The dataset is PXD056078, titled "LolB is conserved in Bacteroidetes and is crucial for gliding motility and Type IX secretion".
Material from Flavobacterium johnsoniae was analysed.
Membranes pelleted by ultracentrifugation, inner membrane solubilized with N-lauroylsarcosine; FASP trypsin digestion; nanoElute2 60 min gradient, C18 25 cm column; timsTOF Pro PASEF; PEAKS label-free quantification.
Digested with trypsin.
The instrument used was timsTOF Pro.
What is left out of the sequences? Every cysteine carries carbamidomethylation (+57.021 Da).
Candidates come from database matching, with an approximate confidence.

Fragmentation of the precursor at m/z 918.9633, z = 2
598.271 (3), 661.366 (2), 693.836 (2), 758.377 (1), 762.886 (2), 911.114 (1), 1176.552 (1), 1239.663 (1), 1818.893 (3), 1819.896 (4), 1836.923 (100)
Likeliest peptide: NAQHFHNVLDTSVQAR [60%]
Labelled peaks: 598.27 [b5]; 661.37 [y6]; 758.38 [y7-18]; 1176.55 [b10]; 1239.66 [y11]